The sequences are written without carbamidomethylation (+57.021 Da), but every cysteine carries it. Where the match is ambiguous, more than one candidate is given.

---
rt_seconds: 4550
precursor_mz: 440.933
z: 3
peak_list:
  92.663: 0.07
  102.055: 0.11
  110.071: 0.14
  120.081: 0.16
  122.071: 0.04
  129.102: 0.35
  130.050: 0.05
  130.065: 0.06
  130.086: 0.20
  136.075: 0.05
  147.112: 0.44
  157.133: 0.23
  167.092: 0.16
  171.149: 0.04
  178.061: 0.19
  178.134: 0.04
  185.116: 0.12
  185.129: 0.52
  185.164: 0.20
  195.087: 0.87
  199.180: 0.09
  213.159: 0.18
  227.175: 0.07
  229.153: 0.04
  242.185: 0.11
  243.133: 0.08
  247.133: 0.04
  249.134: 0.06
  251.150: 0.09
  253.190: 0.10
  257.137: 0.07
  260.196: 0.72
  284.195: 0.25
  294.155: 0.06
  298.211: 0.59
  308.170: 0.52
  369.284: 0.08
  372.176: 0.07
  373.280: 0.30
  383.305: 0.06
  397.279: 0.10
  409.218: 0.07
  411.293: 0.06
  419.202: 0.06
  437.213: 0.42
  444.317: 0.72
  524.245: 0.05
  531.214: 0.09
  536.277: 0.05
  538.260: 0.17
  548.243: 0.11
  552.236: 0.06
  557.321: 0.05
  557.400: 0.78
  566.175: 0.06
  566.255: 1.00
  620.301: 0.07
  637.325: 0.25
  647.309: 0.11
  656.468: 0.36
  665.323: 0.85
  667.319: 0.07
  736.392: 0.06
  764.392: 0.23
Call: GHLEEVVLALLK (secure, 99%)
PTMs: none | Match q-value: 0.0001 | Taxon: Homo sapiens | Neutral mass: 1319.777 Da | Cleavage: one end was not made by the enzyme
Peak labels: 102.055 (imm. E), 110.071 (imm. H), 129.102 (y1-H2O), 130.086 (y1-NH3), 147.112 (y1), 157.133 (LA-CO internal), 167.092 (a2), 185.129 (LA internal), 185.164 (VL-CO internal), 195.087 (b2), 199.180 (LL-CO internal), 213.159 (VL internal), 227.175 (LL internal), 242.185 (y2-H2O), 243.133 (LE internal), 251.150 (HL internal), 260.196 (y2), 284.195 (VLA internal), 298.211 (LAL internal), 308.170 (b3), 372.176 (LEE internal), 373.280 (y3), 397.279 (VLAL internal), 409.218 (a4), 411.293 (LALL internal), 419.202 (b4-H2O), 437.213 (b4), 444.317 (y4), 538.260 (a5), 548.243 (b5-H2O), 557.400 (y5), 566.255 (b5), 637.325 (a6), 647.309 (b6-H2O), 656.468 (y6), 665.323 (b6), 736.392 (a7), 764.392 (b7)

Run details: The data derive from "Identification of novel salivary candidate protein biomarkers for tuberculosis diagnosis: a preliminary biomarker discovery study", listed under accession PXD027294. In terms of species, the sample is from Homo sapiens. Conditions of this sample: material: saliva. The proteins underwent trypsin digestion. Data were collected with HCD fragmentation on Q Exactive.